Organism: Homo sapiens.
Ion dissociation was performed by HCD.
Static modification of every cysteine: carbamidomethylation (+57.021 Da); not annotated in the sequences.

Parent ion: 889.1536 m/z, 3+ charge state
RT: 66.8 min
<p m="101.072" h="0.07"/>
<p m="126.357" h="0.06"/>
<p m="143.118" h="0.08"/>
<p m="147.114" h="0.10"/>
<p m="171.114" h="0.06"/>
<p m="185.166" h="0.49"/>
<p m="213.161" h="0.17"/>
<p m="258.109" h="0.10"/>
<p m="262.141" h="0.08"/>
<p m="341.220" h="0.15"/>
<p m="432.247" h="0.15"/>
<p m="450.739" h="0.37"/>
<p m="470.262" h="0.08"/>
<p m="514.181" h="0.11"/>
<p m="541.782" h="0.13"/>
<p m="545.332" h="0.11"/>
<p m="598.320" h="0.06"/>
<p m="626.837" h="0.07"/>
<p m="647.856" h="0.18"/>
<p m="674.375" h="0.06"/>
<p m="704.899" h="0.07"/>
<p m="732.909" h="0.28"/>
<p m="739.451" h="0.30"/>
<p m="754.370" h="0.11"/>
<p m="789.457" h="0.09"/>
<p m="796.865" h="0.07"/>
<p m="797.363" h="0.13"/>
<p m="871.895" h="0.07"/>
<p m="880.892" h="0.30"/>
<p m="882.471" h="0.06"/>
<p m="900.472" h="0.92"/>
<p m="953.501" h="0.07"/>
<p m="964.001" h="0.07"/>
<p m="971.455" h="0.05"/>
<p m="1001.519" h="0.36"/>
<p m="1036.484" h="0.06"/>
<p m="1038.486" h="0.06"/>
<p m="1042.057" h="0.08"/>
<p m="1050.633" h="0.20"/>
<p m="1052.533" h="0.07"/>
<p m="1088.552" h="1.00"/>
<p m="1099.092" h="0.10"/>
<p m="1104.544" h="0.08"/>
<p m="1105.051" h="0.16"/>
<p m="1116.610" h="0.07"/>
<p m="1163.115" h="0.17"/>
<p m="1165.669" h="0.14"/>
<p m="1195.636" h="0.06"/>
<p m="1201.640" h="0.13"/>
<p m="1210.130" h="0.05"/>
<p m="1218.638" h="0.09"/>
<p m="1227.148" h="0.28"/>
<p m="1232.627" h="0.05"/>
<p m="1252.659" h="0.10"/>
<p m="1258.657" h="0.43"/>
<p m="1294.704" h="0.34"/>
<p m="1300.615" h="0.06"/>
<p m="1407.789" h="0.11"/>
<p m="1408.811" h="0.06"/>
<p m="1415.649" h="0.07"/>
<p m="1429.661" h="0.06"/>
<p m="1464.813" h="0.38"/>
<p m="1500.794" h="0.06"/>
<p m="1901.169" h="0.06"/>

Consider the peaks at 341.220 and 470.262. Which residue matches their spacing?
The residue matching the gap of 129.042 is glutamate (E), residue mass 129.043.

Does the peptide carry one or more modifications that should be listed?
Yes. To be listed: deamidation on N10.

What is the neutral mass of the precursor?
Subtract 1.00728 from the m/z and multiply the result by 3: 2664.439 Da.

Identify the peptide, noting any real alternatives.
VIQELRPTLN(deam)ELGISTPEELGLDK [99%]

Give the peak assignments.
101.07,Imm-Q
143.12,internal LG-CO
147.11,y1
171.11,internal LG
185.17,a2
213.16,b2
258.11,internal QE
262.14,y2
341.22,b3
432.25,y4
450.74,y8++
470.26,b4
545.33,y5
647.86,b11++
674.38,y6
732.91,b13++
739.45,b6
789.46,b14++
900.47,y8
964.00,y18++
1001.52,y9
1042.06,y19++
1050.63,b9
1088.55,y10
1163.12,y21++
1165.67,b10
1201.64,y11
1218.64,y22-NH3++
1227.15,y22++
1258.66,y12
1294.70,b11
1407.79,b12
1464.81,b13
1500.79,y14

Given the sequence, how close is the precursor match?
With a calculated m/z of 889.1480, the error comes to +6.3 ppm.

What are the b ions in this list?
b2, b3, b4, b6, b9, b10, b11, b12, b13 and b14.